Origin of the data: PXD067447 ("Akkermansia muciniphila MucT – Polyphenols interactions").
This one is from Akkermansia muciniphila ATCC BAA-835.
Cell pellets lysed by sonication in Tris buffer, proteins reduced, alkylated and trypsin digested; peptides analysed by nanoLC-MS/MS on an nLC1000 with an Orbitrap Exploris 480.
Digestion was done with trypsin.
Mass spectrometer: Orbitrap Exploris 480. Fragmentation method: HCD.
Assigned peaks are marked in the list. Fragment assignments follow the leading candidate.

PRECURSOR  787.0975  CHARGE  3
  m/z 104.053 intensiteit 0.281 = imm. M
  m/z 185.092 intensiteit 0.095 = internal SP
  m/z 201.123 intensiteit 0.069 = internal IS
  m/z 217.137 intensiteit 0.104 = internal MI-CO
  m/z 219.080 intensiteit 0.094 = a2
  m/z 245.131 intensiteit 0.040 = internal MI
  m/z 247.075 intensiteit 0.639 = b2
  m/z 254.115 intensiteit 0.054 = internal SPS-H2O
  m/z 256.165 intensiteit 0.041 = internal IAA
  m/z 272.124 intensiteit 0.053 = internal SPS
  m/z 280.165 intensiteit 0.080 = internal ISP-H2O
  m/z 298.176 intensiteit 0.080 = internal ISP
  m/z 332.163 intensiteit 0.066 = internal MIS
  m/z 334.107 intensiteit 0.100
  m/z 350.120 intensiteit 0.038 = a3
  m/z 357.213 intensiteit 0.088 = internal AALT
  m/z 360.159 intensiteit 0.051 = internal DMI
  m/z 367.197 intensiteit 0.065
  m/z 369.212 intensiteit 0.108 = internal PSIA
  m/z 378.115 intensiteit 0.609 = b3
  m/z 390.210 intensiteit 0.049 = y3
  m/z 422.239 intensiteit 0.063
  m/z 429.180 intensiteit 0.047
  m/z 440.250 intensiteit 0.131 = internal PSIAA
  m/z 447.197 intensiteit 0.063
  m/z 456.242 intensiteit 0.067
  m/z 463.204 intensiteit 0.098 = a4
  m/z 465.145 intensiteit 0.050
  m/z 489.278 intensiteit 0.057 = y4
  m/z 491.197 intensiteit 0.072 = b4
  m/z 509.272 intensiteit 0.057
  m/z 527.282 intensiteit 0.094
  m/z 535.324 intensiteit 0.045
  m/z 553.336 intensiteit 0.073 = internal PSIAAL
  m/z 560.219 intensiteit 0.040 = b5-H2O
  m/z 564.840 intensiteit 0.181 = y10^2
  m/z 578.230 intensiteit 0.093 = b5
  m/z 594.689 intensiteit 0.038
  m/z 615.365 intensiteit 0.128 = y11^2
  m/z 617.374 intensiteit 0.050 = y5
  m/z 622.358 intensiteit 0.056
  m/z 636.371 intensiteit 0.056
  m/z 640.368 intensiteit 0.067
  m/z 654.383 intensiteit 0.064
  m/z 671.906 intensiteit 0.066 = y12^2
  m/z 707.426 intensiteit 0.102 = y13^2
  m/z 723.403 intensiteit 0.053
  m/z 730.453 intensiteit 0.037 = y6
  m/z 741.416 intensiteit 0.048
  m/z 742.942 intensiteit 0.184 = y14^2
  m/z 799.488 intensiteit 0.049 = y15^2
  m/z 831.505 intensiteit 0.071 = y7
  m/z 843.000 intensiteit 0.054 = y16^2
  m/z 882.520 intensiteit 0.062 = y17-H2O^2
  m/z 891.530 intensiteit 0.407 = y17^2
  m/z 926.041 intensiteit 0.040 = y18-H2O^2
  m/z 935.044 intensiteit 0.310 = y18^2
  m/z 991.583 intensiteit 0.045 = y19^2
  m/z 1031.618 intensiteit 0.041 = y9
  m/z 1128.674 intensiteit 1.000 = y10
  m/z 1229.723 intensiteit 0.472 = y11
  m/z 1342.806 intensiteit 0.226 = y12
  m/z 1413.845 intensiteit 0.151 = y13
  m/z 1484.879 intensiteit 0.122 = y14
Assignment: MDMISPSIAALTPSLTLKVTNR
Reliability: firm, 99%
Also possible: -
Theoretical neutral mass: 2358.2651 Da; Protein: Aminotransferase (Amuc_1589, B2ULM2); Position in protein: 1-22; Species: Akkermansia muciniphila; Residues the ladder does not order: M1-D2, S14-L15, T20-R22